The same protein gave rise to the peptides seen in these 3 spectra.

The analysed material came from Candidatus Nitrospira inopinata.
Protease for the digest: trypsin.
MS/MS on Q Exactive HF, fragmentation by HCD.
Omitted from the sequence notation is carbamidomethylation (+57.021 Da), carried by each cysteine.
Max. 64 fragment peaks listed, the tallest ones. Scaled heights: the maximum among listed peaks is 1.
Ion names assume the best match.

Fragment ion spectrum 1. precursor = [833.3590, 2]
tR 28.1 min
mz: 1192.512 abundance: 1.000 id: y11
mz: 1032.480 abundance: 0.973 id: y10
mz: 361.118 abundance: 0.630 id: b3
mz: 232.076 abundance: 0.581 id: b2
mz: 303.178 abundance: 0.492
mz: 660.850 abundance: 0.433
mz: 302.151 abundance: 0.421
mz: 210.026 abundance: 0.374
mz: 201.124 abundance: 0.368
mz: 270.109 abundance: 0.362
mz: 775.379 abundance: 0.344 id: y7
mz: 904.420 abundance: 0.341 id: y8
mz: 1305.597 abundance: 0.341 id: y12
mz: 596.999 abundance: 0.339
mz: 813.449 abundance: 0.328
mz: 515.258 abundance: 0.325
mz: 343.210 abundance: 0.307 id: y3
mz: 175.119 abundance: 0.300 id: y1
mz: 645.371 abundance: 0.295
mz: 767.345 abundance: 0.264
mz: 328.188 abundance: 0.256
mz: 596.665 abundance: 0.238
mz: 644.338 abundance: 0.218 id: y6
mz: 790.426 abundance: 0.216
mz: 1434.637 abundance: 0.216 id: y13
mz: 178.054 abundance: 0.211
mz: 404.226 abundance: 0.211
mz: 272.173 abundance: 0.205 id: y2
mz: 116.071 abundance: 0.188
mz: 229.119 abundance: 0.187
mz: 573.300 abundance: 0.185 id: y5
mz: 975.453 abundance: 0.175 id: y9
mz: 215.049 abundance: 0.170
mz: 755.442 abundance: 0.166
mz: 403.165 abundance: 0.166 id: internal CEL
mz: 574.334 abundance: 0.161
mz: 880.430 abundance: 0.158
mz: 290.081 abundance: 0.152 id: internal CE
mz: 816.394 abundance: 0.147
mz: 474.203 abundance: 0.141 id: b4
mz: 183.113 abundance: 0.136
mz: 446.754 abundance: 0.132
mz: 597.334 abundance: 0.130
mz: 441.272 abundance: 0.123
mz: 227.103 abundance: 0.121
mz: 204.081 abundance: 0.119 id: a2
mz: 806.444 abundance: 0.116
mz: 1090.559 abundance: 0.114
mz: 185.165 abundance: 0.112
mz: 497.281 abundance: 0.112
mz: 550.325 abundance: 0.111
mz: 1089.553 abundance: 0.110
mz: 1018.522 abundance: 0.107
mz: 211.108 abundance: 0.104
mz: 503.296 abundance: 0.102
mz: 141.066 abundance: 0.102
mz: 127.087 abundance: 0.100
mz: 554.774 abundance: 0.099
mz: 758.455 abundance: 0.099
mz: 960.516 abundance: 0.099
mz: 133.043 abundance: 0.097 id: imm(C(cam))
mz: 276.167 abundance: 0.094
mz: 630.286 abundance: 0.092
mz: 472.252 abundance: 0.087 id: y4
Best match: ACELCGAEMATEAPR
Chance of being right: 0.99
Close rivals: none

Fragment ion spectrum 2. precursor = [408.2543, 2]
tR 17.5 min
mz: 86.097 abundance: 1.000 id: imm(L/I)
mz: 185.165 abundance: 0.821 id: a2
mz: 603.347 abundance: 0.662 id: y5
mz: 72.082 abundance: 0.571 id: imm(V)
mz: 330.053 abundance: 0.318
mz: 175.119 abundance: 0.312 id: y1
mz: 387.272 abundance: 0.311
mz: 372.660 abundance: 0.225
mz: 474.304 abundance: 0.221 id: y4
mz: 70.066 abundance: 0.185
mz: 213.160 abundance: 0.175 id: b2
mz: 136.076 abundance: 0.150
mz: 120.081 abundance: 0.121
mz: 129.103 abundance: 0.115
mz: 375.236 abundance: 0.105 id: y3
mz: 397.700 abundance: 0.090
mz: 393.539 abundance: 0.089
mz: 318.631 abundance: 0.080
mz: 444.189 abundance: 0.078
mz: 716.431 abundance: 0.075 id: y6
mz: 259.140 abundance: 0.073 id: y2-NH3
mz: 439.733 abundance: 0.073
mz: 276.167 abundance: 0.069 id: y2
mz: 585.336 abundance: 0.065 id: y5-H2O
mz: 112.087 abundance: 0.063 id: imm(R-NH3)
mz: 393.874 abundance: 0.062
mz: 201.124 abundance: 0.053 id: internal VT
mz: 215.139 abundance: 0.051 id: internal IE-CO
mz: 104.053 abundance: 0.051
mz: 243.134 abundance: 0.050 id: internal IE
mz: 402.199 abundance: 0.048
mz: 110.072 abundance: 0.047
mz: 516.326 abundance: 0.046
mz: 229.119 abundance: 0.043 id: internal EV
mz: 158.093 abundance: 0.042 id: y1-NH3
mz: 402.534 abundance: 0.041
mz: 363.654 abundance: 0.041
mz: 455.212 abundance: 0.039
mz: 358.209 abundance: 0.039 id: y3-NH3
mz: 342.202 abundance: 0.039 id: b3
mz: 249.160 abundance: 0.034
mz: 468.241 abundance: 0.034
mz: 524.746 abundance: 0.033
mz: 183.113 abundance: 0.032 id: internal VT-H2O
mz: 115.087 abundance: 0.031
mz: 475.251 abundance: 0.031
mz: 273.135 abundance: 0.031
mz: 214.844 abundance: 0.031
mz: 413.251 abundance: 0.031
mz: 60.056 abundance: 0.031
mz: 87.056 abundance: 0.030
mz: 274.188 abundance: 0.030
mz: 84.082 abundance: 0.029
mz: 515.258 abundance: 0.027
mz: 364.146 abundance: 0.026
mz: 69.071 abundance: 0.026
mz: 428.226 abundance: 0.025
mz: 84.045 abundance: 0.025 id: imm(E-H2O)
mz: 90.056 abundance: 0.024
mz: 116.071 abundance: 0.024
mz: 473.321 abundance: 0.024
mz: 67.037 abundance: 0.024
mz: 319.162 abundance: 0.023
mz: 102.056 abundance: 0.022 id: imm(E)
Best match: VIEVVTR
Chance of being right: 0.99
Close rivals: none

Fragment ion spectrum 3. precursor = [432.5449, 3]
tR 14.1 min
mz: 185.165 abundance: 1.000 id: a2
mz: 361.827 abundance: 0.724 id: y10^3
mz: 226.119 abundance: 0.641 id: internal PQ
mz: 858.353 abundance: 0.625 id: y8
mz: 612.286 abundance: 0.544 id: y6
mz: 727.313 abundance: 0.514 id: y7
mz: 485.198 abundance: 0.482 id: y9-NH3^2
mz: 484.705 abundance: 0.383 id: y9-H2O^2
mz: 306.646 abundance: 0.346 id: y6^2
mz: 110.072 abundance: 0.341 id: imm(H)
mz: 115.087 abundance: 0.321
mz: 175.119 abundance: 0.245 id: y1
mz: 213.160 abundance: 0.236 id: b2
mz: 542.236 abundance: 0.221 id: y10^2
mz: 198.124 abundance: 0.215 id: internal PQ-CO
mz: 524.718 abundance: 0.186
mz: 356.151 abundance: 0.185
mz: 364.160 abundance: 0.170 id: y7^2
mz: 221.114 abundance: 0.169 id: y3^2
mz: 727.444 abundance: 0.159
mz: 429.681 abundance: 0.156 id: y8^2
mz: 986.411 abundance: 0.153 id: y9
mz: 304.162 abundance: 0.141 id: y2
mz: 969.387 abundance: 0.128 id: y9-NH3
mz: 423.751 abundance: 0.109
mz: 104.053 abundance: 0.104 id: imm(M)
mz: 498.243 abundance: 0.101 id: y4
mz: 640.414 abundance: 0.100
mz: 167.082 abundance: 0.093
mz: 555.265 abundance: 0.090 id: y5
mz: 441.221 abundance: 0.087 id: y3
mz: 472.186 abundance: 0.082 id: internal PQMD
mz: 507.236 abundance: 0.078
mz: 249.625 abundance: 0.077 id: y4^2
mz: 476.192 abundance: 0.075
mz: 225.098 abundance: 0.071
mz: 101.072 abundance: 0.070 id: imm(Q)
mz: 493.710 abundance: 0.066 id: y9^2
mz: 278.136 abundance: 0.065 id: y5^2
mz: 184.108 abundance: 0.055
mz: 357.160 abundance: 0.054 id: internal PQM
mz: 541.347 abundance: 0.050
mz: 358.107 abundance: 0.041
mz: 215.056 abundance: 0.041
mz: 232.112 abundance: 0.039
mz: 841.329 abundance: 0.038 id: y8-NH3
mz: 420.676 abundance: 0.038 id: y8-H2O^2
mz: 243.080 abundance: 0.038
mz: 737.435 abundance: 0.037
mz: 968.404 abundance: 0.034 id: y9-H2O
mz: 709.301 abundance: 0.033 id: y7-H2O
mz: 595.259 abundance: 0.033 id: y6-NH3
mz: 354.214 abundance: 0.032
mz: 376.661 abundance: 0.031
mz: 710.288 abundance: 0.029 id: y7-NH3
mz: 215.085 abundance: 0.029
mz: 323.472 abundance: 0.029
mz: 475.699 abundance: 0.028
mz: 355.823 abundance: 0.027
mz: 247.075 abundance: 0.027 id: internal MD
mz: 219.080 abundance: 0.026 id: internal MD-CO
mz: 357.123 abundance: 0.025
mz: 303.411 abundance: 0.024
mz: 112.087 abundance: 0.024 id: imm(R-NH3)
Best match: LVPQMDGGGHER
Chance of being right: 0.99
Close rivals: none

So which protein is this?
Cysteine desulfurase IscS (iscS, A0A0S4KQP1).

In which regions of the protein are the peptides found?
LVPQMDGGGHER (226-237), ACELCGAEMATEAPR (255-269), VIEVVTR (374-380).

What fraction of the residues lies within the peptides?
Coverage: 34 of 405 residues, 8%.